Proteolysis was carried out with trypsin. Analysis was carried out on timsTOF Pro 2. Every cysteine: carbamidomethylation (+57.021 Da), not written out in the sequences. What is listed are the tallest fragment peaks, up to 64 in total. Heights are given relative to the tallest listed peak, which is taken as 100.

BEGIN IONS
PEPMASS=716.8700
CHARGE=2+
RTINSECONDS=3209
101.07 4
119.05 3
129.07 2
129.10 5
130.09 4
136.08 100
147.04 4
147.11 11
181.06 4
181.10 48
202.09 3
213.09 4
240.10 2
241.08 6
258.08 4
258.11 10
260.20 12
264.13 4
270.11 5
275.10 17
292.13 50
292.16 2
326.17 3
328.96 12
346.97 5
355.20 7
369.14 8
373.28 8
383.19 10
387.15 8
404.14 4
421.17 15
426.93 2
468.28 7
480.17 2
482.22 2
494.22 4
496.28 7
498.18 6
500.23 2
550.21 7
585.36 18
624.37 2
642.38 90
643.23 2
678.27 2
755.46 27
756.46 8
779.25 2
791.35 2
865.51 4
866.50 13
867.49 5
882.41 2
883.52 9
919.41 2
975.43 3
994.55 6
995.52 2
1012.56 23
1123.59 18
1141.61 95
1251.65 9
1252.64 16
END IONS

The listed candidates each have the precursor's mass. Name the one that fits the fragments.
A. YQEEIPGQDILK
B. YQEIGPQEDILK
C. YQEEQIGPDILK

Candidate C.

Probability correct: 99%
Labelled peaks: Imm-Y 136.08; y10 1141.61; y6 642.38; b2 292.13; y7 755.46; y9 1012.56; y5 585.36; y10-18 1123.59; b2-17 275.10; y11-17 1252.64; b3 421.17; y8-17 866.50; y2 260.20; y1 147.11; int(IGPD) 383.19; int(QE) 258.11; y8 883.52; y11-18 1251.65; int(QEE-18) 369.14; int(QEE) 387.15; y3 373.28; b4 550.21; y9-18 994.55; int(GPD) 270.11; y1-18 129.10; y8-18 865.51; y1-17 130.09; a2 264.13; b3-17 404.14; int(PD) 213.09; Imm-Q 101.07; int(PDI) 326.17; b5 678.27; y9-17 995.52; y6-18 624.37; b6 791.35; int(EEQI) 500.23; int(QE-18) 240.10